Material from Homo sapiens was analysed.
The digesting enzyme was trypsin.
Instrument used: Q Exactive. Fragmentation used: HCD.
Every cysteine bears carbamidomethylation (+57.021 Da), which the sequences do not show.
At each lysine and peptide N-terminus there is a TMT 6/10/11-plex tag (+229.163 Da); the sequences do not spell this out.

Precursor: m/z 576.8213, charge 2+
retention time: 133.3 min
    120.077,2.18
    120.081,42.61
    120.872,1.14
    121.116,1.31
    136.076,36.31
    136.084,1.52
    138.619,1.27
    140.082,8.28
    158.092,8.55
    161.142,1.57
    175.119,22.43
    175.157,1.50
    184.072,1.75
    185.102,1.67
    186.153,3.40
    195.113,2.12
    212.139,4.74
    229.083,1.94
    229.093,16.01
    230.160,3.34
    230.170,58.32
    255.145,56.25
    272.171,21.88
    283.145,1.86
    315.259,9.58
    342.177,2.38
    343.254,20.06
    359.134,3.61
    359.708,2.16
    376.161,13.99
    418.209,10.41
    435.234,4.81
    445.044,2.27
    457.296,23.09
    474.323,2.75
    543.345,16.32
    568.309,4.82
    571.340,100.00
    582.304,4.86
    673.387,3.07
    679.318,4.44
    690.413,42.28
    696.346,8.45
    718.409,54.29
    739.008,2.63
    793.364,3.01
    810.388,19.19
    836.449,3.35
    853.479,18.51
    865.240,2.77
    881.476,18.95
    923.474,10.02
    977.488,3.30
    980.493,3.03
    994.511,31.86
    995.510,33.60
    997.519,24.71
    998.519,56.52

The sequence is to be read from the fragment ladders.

The neutral mass is 1151.628 Da for the 2+ precursor at m/z 576.8213.

y ions, from the C-terminus, starting at water plus a proton (19.018):
y1 175.119: +156.101 = R
y2 272.171: +97.052 = P
y3 435.234: +163.063 = Y
y4 582.304: +147.070 = F
y5 696.346: +114.042 = N
y6 810.388: +114.042 = N
Last y -> MH+ (whole peptide): 342.25 = L/I with the terminal +229.16

Reading the b ions from the N-terminus, with a proton (1.007) as the start:
b1 343.254: +342.247 = L/I with the terminal +229.16
b2 457.296: +114.042 = N
b3 571.340: +114.044 = N
b4 718.409: +147.069 = F
b5 881.476: +163.067 = Y
MH+ - H2O - last b ion: 253.15 = possibly P + R

Match: LNNFYPR, calculated mass 1151.629 Da. These steps cannot tell L from I.

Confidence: 99%
Peak labels: [(120.081, "Imm-F"), (136.076, "Imm-Y"), (158.092, "y1-NH3"), (175.119, "y1"), (229.093, "int NN"), (230.170, "cleaved tag"), (255.145, "y2-NH3"), (272.171, "y2"), (283.145, "y4-NH3++"), (315.259, "a1"), (343.254, "b1"), (376.161, "int NNF"), (418.209, "y3-NH3"), (435.234, "y3"), (457.296, "b2"), (543.345, "a3"), (568.309, "precursor-NH3++"), (571.340, "b3"), (582.304, "y4"), (679.318, "y5-NH3"), (690.413, "a4"), (696.346, "y5"), (718.409, "b4"), (793.364, "y6-NH3"), (810.388, "y6"), (853.479, "a5"), (881.476, "b5")]